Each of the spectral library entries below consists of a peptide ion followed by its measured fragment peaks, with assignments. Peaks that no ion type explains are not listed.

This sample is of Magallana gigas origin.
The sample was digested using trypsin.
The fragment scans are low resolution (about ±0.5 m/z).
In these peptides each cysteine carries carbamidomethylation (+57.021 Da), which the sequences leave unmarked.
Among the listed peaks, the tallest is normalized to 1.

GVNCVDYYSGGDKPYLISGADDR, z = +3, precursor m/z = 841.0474
530.15:0.08 "b5"
533.18:0.11 "y5"
620.17:0.22 "y6"
732.40:0.13 "y14++"
733.31:0.13 "y7"
734.42:0.08 "y7 isotope"
775.81:0.18 "y15++"
789.02:0.58 "y21+++"
808.21:0.10 "b7"
857.53:0.25 "y16++"
895.21:0.08 "b16++"
939.10:0.23 "y17++"
996.66:1.00 "y18++"
1045.79:0.22 "y19++"
1106.54:0.06 "y10"
1126.17:0.28 "y20++"
1183.16:0.41 "y21++"
Confidence: 0.99

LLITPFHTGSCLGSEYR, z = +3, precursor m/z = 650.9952
199.30:0.03 "a2"
227.17:0.07 "b2"
441.38:0.03 "b4"
554.23:0.02 "y4"
611.36:0.07 "y5"
724.53:0.03 "y6"
756.03:0.39 "y13++"
806.54:0.46 "y14++"
854.09:0.12 "y15-H2O++"
863.16:1.00 "y15++"
Confidence: 0.99

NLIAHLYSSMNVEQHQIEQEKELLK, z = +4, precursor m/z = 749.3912
622.99:0.19 "b11++ or b16+++"
737.30:0.43 "b13++"
826.65:0.43 "y13++"
876.20:0.21 "y14++"
885.79:1.00 "y22+++"
923.33:0.96 "y23+++"
933.16:0.39 "y15++"
1042.22:0.14 "y17++"
1167.37:0.15 "y19++"
Confidence: 0.99